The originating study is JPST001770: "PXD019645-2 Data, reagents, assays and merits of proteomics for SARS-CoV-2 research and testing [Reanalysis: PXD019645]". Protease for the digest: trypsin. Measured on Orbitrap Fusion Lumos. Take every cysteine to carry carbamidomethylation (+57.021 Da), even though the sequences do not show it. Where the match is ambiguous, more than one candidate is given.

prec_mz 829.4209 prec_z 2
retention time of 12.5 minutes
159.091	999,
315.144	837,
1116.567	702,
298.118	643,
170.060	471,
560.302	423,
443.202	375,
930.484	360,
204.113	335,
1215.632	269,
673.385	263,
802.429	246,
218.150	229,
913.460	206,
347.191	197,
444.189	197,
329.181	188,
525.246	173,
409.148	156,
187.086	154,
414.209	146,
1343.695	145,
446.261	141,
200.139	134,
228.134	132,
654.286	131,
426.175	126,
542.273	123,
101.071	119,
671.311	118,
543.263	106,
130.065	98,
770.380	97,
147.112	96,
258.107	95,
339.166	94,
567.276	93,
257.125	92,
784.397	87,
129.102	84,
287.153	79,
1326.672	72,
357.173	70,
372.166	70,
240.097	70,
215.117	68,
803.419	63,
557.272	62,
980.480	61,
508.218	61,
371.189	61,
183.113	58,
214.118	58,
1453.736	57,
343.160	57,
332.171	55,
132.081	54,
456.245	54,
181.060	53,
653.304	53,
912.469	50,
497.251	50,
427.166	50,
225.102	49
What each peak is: 147.112 is y1 +K, 218.150 is y2 +A, 347.191 is y3 +E, 446.261 is y4 +V, 560.302 is y5 +N, 673.385 is y6 +I, 802.429 is y7 +E, 930.484 is y8 +Q, 1116.567 is y9 +W, 1215.632 is y10 +V, 1343.695 is y11 +Q, 315.144 is b2 +WQ, 443.202 is b3 +Q, 542.273 is b4 +V, 129.102 is y1-H2O, 200.139 is y2-H2O, 329.181 is y3-H2O, 912.469 is y8-H2O, 913.460 is y8-NH3, 1326.672 is y11-NH3, 1453.736 is y12-H2O, 298.118 is b2-NH3, 426.175 is b3-NH3, 525.246 is b4-NH3, 287.153 is a2, 214.118 is int. NV, 228.134 is int. QV, 240.097 is int. QE-H2O, 257.125 is int. QQ, 258.107 is int. QE, 339.166 is int. EIN-H2O, 343.160 is int. NVE, 357.173 is int. EIN, 371.189 is int. QEI, 414.209 is int. QVW, 444.189 is int. WQE, 456.245 is int. EINV, 557.272 is int. WQEI, 101.071 is immonium Q, 159.091 is immonium W
Ranking: {"WQQVWQEINVEAK": 0.99}
Mods: none | Chemical formula: C76H112N20O22 | Theoretical neutral mass: 1656.8260 Da | Mass error: +0.7 ppm | Matched intensity: 77% | Bonds covered: 11 of 12 | Neutral mass: 1656.827 Da